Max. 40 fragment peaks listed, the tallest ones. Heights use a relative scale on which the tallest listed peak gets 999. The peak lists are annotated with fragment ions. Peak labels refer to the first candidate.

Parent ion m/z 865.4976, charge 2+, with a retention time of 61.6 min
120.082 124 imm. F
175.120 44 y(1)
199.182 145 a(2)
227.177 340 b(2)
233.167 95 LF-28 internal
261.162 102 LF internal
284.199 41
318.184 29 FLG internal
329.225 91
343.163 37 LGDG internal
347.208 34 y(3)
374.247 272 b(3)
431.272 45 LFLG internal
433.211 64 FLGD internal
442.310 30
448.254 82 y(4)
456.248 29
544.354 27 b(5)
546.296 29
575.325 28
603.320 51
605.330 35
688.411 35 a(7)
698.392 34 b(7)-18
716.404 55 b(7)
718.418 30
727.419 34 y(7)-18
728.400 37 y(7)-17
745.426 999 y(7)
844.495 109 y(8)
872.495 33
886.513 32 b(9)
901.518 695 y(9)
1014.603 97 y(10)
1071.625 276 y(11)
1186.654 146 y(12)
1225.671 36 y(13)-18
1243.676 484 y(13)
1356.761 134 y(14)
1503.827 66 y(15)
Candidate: ILFLGDGLGVPTVTATR 90%
Calculated monoisotopic mass: 1728.9774 Da
Error: +1.9 ppm
Bond coverage: 12 of 16
From protein: Intestinal-type alkaline phosphatase (ALPI, P09923)
Position in protein: 56-72
Organism: Homo sapiens

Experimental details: The sample was sourced from Homo sapiens. Acquired with HCD fragmentation.